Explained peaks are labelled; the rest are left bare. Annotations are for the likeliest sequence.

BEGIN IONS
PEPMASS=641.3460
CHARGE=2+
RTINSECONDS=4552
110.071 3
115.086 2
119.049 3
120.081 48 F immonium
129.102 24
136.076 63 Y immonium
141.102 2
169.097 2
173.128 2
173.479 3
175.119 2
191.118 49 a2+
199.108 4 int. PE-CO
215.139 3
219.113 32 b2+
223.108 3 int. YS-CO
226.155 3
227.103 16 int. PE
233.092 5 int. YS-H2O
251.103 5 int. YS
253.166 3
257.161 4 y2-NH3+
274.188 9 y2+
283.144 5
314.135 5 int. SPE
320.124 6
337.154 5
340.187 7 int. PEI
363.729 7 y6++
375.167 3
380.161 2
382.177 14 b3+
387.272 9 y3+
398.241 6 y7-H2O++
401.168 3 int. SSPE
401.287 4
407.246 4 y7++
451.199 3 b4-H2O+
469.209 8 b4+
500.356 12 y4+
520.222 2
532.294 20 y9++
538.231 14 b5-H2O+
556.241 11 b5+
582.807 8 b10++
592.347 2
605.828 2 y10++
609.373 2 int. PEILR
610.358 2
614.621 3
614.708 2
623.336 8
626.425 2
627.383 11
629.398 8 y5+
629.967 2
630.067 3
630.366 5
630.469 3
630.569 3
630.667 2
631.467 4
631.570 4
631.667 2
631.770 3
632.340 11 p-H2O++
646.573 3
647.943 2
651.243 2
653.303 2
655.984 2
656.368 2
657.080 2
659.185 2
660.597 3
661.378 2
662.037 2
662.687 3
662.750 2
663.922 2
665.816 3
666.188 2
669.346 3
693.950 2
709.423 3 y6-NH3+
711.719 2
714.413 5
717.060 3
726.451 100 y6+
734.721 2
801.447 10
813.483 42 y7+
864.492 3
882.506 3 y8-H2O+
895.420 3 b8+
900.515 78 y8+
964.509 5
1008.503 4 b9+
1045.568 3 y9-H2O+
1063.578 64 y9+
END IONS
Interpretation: AFYSSPEILRV 0.99
Modifications: none
Molecular formula: C60H92N14O17
Error: +0.7 ppm
Bonds covered: 10 of 10
From protein: Tectonic-1 (TCTN1, Q2MV58)
Precursor neutral mass: 1280.677 Da

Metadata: Taxon: Homo sapiens. The sample: run type: fraction series; strain: SK-N-MC expressing HLA-A*02:01; material: cells; health: Ewing sarcoma; treatment: interferon gamma; dose: 100 IU/mL; time: 24 h; extract: HLA class I peptides (bb7.2 immunoprecipitation); fraction: 6. Digestion protocol: none (no protease). Precursors were fragmented using HCD; instrument: Orbitrap Fusion.